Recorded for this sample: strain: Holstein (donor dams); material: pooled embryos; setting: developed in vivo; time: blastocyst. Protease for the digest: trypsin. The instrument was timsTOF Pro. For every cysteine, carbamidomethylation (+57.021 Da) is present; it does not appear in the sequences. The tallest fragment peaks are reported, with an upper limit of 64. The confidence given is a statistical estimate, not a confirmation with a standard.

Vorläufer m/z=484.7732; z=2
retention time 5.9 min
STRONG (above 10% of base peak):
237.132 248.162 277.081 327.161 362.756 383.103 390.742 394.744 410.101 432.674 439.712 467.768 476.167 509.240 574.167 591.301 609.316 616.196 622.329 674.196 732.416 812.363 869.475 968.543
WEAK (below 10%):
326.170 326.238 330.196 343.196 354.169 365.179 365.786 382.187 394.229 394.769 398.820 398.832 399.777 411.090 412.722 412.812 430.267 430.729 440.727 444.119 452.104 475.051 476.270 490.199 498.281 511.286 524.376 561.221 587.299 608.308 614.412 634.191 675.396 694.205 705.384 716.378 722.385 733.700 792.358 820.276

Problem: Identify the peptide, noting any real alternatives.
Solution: VHGVSQLTK
Posterior probability: 0.99
Lower-ranked matches: none

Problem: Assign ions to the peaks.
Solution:
237.132 → b2
343.196 → internal-QLT
608.308 → b6
675.396 → y6
732.416 → y7
869.475 → y8
968.543 → precursor

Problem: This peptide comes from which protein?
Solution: Leucine carboxyl methyltransferase 1 (LCMT1, Q3T0H0), residues 72 to 80.